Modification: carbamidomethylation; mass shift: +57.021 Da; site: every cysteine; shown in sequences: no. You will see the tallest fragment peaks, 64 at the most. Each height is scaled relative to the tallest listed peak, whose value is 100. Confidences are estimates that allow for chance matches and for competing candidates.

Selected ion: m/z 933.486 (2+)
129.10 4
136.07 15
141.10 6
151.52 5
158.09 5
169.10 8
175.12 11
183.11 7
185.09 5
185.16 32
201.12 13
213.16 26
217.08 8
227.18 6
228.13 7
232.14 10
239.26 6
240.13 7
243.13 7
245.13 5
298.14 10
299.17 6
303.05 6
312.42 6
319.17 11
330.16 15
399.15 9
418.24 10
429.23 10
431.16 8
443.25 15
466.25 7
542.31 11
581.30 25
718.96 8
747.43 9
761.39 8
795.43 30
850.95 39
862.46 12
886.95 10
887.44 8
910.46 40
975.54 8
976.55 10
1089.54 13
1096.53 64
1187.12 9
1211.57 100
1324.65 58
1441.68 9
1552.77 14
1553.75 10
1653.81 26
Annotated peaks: imm(Y) 136.07; y1-NH3 158.09; y1 175.12; internal VT-H2O 183.11; a2 185.16; internal VT 201.12; b2 213.16; internal TD 217.08; internal LL 227.18; y2 232.14; y3 319.17; internal TDL 330.16; y4 418.24; b4 429.23; internal TDLL 443.25; b5 542.31; y5 581.30; y7 795.43; y8 910.46; y9 1096.53; y10 1211.57; y11 1324.65; y13 1552.77; y14 1653.81
Best hit: LVTDLLDWDTLYVSGR (high, 99%)
Chemical formula: C85H132N20O27; Monoisotopic mass: 1864.9571 Da; Explained intensity: 68%; Source protein: Phosphatidate cytidylyltransferase, mitochondrial (MEDL_48241, A0A8S3TYR4); Neutral mass: 1864.957 Da; Stretches of unproven order: L1-V2, T10-L11

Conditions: Source organism: Mytilus edulis. Proteolysis: trypsin. Instrument used: Q Exactive.